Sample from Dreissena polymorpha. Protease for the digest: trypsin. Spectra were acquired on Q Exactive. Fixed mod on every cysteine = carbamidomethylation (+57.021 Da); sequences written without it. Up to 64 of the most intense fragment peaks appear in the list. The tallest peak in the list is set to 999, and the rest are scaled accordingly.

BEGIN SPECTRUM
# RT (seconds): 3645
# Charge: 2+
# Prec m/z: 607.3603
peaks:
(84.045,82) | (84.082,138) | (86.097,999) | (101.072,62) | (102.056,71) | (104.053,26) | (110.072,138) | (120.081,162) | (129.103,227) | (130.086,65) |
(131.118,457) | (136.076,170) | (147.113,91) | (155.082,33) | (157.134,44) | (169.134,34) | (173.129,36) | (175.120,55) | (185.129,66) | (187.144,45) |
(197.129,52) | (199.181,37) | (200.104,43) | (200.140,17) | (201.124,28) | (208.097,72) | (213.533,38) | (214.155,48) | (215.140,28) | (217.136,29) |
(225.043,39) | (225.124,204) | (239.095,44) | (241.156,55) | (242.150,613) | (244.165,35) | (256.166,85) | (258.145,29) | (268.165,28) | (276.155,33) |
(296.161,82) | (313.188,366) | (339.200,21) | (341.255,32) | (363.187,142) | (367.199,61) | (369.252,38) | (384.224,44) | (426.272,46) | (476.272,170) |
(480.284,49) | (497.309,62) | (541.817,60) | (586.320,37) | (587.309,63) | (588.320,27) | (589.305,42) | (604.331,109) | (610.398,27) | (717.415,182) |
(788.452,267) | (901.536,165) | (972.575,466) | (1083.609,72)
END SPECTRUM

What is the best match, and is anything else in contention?
1) LQALALQLSEK - 99%

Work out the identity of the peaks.
immonium E-H2O = 84.045, immonium K-NH3 = 84.082, immonium L/I = 86.097, immonium Q = 101.072, immonium E = 102.056, y1-H2O = 129.103, y1-NH3 = 130.086, y1 = 147.113, internal-AL-CO = 157.134, internal-LS-CO = 173.129, internal-AL = 185.129, internal-QA = 200.104, internal-LS = 201.124, a2 = 214.155, b2-NH3 = 225.124, b2 = 242.150, internal-ALA = 256.166, y2-H2O = 258.145, y2 = 276.155, b3-NH3 = 296.161, b3 = 313.188, y3 = 363.187, internal-ALAL = 369.252, internal-QALA = 384.224, b4 = 426.272, y4 = 476.272, b5-NH3 = 480.284, b5 = 497.309, y10-H2O^2 = 541.817, y5-H2O = 586.320, y5-NH3 = 587.309, y5 = 604.331, b6 = 610.398, y6 = 717.415, y7 = 788.452, y8 = 901.536, y9 = 972.575, y10-NH3 = 1083.609

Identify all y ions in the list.
y1, y2, y3, y4, y5, y6, y7, y8 and y9.

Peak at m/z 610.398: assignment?
The ion b6 gives the peak at m/z 610.398; it corresponds to the first 6 residues (LQALAL), charge 1+.

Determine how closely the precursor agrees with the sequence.
The error is -1.4 ppm, given a calculated m/z of 607.3612.